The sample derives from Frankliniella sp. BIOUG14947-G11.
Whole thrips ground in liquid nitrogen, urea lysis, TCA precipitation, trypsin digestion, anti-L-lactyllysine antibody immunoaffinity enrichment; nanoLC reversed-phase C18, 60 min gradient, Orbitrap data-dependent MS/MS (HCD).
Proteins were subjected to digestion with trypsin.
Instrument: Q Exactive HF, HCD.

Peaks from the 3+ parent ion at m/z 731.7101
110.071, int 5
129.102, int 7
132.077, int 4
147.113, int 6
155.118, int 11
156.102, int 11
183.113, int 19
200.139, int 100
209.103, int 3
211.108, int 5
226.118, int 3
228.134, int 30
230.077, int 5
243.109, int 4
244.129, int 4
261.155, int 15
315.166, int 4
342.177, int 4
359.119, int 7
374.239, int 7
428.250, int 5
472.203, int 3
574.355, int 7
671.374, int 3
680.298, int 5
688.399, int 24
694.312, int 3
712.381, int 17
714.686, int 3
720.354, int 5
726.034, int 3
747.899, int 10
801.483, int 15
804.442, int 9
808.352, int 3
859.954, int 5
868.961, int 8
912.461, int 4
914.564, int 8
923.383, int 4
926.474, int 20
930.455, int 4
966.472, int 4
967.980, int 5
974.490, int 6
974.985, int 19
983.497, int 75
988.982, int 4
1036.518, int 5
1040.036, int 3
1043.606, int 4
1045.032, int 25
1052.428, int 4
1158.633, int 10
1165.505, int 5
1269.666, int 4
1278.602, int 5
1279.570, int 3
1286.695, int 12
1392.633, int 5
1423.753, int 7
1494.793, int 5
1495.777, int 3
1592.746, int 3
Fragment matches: y1 +K = 147.113; y2 +N = 261.155; y3 +L = 374.239; y4 +K[+72.0211] = 574.355; y5 +N = 688.399; y6 +I = 801.483; y7 +L = 914.564; y8 +E = 1043.606; y9 +D = 1158.633; y10 +Q = 1286.695; y11 +H = 1423.753; y11²⁺ = 712.381; y12 +A = 1494.793; y12²⁺ = 747.899; y13²⁺ +I = 804.442; y14²⁺ +E = 868.961; y15²⁺ +D = 926.474; y16²⁺ +N = 983.497; y17²⁺ +L = 1040.036; b2 +NL = 228.134; b3 +N = 342.177; b12 = 1392.633; y1-H2O = 129.102; y2-NH3 = 244.129; y5-NH3 = 671.374; y10-NH3 = 1269.666; y14-H2O²⁺ = 859.954; y16-H2O²⁺ = 974.490; y16-NH3²⁺ = 974.985; b2-NH3 = 211.108; a2 = 200.139; parent-NH3³⁺ = 726.034; internal AH = 209.103; internal ND = 230.077; internal NK[+72.0211] = 315.166; internal NDE = 359.119; internal INK[+72.0211] = 428.250; internal LNDE = 472.203; immonium H = 110.071
ID: NLNDEIAHQDELINK[+72.0211]LNK - good
Mods: lactylation on K15
Monoisotopic mass: 2192.1073 Da
Error: +0.5 ppm
Matched intensity: 77%
Bond coverage: 17 of 17
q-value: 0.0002
Measured neutral mass: 2192.108 Da